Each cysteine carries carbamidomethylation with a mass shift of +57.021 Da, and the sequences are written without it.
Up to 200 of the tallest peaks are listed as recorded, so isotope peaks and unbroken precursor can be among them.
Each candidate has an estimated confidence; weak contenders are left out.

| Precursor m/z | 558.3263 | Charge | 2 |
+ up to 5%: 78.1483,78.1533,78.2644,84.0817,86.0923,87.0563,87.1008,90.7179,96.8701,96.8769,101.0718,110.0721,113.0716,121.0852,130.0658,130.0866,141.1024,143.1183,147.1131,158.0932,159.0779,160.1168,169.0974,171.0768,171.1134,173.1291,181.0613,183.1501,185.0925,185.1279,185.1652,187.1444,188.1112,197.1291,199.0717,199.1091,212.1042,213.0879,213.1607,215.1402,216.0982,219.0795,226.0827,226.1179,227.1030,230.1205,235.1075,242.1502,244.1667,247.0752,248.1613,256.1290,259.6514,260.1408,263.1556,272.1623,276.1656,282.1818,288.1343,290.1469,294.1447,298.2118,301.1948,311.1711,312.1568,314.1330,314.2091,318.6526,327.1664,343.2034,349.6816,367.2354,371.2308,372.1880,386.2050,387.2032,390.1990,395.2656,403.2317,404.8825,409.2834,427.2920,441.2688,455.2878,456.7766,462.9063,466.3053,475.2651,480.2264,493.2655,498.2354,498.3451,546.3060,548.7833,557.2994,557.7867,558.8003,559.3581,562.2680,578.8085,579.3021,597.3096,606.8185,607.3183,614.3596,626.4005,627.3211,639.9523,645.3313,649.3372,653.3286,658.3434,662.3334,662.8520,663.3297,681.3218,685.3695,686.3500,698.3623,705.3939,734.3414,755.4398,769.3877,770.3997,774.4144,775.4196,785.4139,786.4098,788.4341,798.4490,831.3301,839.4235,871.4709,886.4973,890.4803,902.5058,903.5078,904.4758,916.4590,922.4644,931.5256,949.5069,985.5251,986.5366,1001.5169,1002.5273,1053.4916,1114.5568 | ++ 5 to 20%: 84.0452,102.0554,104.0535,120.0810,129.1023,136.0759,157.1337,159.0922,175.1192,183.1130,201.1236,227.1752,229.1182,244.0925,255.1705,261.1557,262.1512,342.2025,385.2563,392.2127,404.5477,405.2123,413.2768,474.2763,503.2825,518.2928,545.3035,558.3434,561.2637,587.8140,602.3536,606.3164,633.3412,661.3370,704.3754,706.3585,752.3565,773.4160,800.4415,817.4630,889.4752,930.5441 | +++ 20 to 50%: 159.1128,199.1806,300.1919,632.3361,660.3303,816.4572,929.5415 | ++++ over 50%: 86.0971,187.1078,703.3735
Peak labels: y1+ +R 175.1192, y2+ +D 290.1469, y3+ +L 403.2317, y5+ +AA 545.3035, y6+ +S 632.3361, y7+ +A 703.3735, y8+ +L 816.4572, y9+ +L 929.5415, b2+ +SV 187.1078, b3+ +L 300.1919, b4+ +L 413.2768, y1-NH3+ 158.0932, y3-NH3+ 386.2050, y7-H2O+ 685.3695, y7-NH3+ 686.3500, y8-H2O+ 798.4490, b2-H2O+ 169.0974, b3-H2O+ 282.1818, b4-H2O+ 395.2656, b5-H2O+ 466.3053, a2+ 159.1128, int LA-CO 157.1337, int AS 159.0779, int LA 185.1279, int VL-CO 185.1652, int LL-CO 199.1806, int VL 213.1607, int LL 227.1752, int LAS 272.1623, int LLA 298.2118, immonium L/I 86.0971, immonium L/I M+1 87.1008, a2+ M+1 160.1168, b2+ M+1 188.1112, b3+ M+1 301.1948, y5+ M+1 546.3060, y6+ M+1 633.3412, y7+ M+1 704.3754, y8+ M+1 817.4630, y9+ M+1 930.5441
Plausible peptides:
1) SVLLASAALDR - 0.99
Mods: none
Formula: C48H86N14O16
Mass error: +3.1 ppm
Matched intensity: 50%
Cleavages seen: 8 of 10
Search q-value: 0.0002
Measured neutral mass: 1114.638 Da
Stretches of unproven order: S1-V2
Likely interfering peptide: EVTWVLENK, 2+, precursor 559.30. Ions: y1+ 147.1131, b2+ 229.1182, y2+ 261.1557, y3+ 390.1990, y4+ 503.2825, y5+ 602.3536, y6+ 788.4341, y7+ 889.4752

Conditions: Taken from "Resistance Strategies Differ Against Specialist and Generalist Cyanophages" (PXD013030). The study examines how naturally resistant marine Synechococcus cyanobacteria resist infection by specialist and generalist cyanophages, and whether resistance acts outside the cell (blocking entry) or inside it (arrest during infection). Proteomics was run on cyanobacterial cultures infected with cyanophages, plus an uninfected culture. Sample details: organism: Synechococcus; treatment: cyanophage infection. Peptides were generated by digestion with trypsin. Setup: Q Exactive, HCD.